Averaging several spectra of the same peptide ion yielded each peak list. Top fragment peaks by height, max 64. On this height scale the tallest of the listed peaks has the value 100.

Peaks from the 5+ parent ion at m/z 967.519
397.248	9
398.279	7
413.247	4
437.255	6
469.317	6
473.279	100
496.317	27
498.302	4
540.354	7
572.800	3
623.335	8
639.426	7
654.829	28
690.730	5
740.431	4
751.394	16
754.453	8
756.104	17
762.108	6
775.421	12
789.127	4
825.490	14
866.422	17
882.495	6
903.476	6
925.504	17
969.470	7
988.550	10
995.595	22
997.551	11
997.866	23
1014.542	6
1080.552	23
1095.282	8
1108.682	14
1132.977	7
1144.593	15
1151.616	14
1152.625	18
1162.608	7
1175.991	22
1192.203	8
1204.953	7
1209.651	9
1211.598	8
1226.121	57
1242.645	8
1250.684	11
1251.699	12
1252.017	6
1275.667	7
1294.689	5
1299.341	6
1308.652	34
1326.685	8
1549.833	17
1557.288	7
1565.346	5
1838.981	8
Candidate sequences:
- KAVVAAVDALGLLEEIKPHDLTVPYGDRGGVVIEPMLTDQWYVR, 0.99
Mods: none
Chemical formula: C220H350N56O64S
Organism: Escherichia coli
Fragment assignments:
mz,ion
398.279,b4
413.247,b9 2+
437.255,y3
469.317,b5
498.302,b11 2+
540.354,b6
623.335,y4
639.426,b7
654.829,y10 2+
690.730,b20 3+
740.431,b15 2+
751.394,y5
754.453,b8
762.108,b22 3+
825.490,b9
866.422,y6
903.476,y15 2+
995.595,b11
1080.552,y8
1095.282,b32 3+
1108.682,b12
1132.977,b33 3+
1175.991,b34 3+
1192.203,b23 2+
1204.953,y31 3+
1211.598,y9
1226.121,y21 2+
1242.645,y32 3+
1252.017,b36 3+
1299.341,y34 3+
1308.652,y10
1557.288,y27 2+

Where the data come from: Sample source (organism): Escherichia coli. MS2 fragmentation method: HCD.